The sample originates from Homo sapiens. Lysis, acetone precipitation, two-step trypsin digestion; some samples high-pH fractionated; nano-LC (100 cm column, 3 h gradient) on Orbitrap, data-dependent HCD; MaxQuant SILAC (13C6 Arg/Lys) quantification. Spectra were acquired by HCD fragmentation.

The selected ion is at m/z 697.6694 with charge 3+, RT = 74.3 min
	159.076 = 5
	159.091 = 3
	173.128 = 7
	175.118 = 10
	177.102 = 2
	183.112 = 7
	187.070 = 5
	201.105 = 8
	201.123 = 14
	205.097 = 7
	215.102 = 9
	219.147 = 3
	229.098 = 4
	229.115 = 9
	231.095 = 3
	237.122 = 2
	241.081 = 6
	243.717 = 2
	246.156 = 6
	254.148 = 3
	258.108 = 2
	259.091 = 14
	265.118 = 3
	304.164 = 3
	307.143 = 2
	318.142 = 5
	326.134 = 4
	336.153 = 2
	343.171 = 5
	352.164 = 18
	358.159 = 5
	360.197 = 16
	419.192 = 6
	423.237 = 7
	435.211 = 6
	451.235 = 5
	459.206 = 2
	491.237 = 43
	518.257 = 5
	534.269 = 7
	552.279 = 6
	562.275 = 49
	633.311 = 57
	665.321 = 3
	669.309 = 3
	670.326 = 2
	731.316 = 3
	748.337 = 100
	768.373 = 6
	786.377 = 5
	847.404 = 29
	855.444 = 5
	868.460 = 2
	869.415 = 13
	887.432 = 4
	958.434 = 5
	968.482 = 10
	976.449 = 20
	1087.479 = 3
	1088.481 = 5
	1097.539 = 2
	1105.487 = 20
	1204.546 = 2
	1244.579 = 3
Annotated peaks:
175.118: y1 +R
246.156: y2 +A
360.197: y3 +N
491.237: y4 +M
562.275: y5 +A
633.311: y6 +A
748.337: y7 +D
847.404: y8 +V
976.449: y9 +E
1105.487: y10 +E
1204.546: y11 +V
205.097: b2 +FG
352.164: b3 +F
451.235: b4 +V
552.279: b5 +T
786.377: b7 +YA
887.432: b8 +T
1244.579: b11 +VEE
343.171: y3-NH3
731.316: y7-NH3
958.434: y9-H2O
1087.479: y10-H2O
534.269: b5-H2O
768.373: b7-H2O
869.415: b8-H2O
968.482: b9-H2O
177.102: a2
423.237: a4
159.076: internal-DA-CO
173.128: internal-VT-CO
183.112: internal-VT-H2O
187.070: internal-DA
201.123: internal-VT
215.102: internal-VD
229.115: internal-VE
231.095: internal-EE-CO
237.122: internal-TY-CO
241.081: internal-EE-H2O
258.108: internal-DAA
259.091: internal-EE
265.118: internal-TY
304.164: internal-GFV
318.142: internal-TYA-H2O
336.153: internal-TYA
358.159: internal-VEE
459.206: internal-TVEE
Rank 1: FGFVTYATVEEVDAAMNAR (99%)
Mods: none | Formula: C93H139N23O30S | Theoretical neutral mass: 2089.9779 Da | Precursor error: +4.1 ppm | Measured neutral mass: 2089.986 Da